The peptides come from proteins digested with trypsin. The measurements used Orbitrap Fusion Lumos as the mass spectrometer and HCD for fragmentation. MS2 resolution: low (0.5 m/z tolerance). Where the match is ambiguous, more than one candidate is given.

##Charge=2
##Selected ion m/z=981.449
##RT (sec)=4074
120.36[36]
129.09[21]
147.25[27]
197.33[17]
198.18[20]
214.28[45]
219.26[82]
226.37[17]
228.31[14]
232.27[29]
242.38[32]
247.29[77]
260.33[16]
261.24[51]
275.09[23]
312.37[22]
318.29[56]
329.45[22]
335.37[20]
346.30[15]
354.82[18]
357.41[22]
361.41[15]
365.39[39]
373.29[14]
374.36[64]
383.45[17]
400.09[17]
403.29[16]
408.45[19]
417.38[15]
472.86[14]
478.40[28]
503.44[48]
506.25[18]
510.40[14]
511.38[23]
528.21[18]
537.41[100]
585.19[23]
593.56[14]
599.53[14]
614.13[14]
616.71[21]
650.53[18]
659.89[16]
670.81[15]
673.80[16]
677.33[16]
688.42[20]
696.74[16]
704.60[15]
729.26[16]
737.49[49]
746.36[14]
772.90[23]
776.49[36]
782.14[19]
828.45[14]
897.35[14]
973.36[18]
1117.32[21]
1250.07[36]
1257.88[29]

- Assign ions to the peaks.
  y1: 147.25
a2: 219.26
y2-18: 242.38
b2: 247.29
y2: 260.33
b3: 318.29
y3: 374.36
b4: 478.40
y4: 537.41
y5: 650.53
y6: 737.49

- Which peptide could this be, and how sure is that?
  FVAC[Carbamidomethyl]GGLDNMC[Carbamidomethyl]SIYNLK (prob. 0.99)

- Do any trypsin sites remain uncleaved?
  It has none.

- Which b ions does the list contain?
  b2, b3 and b4.

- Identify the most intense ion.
  For m/z 537.41, the assignment is y4: the last 4 residues (YNLK), charge 1+.

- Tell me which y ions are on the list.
  y1, y2, y3, y4, y5 and y6.